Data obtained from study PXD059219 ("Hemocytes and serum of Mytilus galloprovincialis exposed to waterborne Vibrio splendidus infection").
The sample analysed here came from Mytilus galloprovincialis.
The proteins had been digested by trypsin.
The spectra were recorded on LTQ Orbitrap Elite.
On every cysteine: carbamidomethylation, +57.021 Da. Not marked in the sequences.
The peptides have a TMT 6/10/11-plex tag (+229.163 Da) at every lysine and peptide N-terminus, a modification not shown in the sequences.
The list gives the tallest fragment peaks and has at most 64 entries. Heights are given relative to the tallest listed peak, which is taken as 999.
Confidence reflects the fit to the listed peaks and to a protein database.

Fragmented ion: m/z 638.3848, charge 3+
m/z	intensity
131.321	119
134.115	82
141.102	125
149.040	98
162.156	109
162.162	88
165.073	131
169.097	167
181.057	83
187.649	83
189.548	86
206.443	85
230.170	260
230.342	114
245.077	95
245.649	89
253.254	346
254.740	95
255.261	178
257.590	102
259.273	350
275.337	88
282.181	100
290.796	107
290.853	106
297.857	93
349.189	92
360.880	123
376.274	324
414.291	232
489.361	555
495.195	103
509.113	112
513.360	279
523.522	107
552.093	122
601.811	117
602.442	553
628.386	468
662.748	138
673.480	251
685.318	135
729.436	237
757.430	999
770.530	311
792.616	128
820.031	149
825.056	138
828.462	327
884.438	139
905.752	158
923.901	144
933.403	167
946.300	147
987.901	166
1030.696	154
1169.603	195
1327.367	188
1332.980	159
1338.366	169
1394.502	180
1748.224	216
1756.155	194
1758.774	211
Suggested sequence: ALVDEAVDTPALIK (almost certain)
Matched intensity: 41% | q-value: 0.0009 | Order not fixed by the main ion series: A1-L2, V7-T9
Fragment assignments: {"376.274": "y1", "489.361": "y2", "602.442": "y3", "673.480": "y4", "770.530": "y5", "414.291": "b2", "513.360": "b3", "628.386": "b4", "757.430": "b5", "828.462": "b6", "729.436": "a5", "282.181": "int(PAL)", "230.170": "intact tag"}